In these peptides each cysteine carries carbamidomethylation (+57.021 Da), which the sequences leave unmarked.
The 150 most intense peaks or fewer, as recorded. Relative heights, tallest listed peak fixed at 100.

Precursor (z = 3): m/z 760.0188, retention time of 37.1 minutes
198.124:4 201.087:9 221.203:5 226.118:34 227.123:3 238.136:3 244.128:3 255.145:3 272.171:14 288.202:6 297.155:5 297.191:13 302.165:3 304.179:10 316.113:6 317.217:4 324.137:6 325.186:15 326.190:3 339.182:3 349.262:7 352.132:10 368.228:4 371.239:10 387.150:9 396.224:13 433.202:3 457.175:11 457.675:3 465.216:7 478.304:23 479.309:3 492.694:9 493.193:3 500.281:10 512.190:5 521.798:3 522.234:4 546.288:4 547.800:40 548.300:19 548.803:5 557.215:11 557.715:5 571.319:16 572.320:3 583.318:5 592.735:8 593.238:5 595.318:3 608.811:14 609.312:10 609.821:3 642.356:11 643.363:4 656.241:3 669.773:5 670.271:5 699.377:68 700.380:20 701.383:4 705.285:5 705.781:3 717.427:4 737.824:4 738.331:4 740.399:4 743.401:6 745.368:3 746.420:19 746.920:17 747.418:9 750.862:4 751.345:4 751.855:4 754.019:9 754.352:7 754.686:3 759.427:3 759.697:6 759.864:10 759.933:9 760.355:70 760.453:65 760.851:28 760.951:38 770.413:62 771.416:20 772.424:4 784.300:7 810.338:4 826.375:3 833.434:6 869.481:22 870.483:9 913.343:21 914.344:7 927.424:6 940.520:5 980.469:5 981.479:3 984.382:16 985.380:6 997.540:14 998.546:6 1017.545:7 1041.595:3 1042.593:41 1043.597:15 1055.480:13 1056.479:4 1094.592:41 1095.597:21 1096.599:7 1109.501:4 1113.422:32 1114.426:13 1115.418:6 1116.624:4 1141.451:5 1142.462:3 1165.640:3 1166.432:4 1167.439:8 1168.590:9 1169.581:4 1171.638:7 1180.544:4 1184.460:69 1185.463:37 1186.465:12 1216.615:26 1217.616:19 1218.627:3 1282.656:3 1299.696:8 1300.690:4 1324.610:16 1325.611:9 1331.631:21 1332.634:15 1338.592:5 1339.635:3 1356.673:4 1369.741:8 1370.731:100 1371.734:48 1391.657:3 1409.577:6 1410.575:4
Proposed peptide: [Carbamyl]-EMAHGSQEAEAPGAVAGAAEVPR
Probability correct: 0.99
Modifications: carbamylation on the N-terminus
Monoisotopic mass: 2277.0444 Da
Cleavages seen: 17 of 22
From protein: NudC domain-containing protein 3 (NUDCD3, Q8IVD9)
Peak assignments:
| m/z | ion |
|---|---|
| 201.087 | internal EA |
| 226.118 | internal APG |
| 227.123 | internal APG isotope |
| 255.145 | y2-NH3 |
| 272.171 | y2 |
| 297.155 | internal APGA |
| 325.186 | internal PGAV |
| 326.190 | internal PGAV isotope |
| 371.239 | y3 |
| 396.224 | internal PGAVA |
| 457.175 | b8++ |
| 457.675 | b8++ isotope |
| 492.694 | b9++ |
| 493.193 | b9++ isotope |
| 500.281 | y4 |
| 512.190 | b4 |
| 547.800 | y12++ |
| 548.300 | y12++ isotope |
| 548.803 | y12++ 2nd isotope |
| 557.215 | b10++ |
| 557.715 | b10++ isotope |
| 571.319 | y5 |
| 572.320 | y5 isotope |
| 583.318 | y13++ |
| 592.735 | b11++ |
| 593.238 | b11++ isotope |
| 642.356 | y6 |
| 643.363 | y6 isotope |
| 656.241 | b6 |
| 669.773 | b13++ |
| 670.271 | b13++ isotope |
| 699.377 | y7 |
| 700.380 | y7 isotope |
| 701.383 | y7 2nd isotope |
| 705.285 | b14++ |
| 705.781 | b14++ isotope |
| 754.019 | p-H2O+++ |
| 754.352 | p-H2O+++ isotope |
| 754.686 | p-H2O+++ 2nd isotope |
| 770.413 | y8 |
| 771.416 | y8 isotope |
| 772.424 | y8 2nd isotope |
| 784.300 | b7 |
| 810.338 | b17-NH3++ |
| 869.481 | y9 |
| 870.483 | y9 isotope |
| 913.343 | b8 |
| 914.344 | b8 isotope |
| 940.520 | y10 |
| 984.382 | b9 |
| 985.380 | b9 isotope |
| 997.540 | y11 |
| 998.546 | y11 isotope |
| 1094.592 | y12 |
| 1095.597 | y12 isotope |
| 1096.599 | y12 2nd isotope |
| 1113.422 | b10 |
| 1114.426 | b10 isotope |
| 1165.640 | y13 |
| 1167.439 | b11-NH3 |
| 1184.460 | b11 |
| 1185.463 | b11 isotope |
| 1186.465 | b11 2nd isotope |
| 1409.577 | b14 |
| 1410.575 | b14 isotope |

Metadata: The sample analysed here came from Homo sapiens. Digested with trypsin. The fragmentation method was HCD.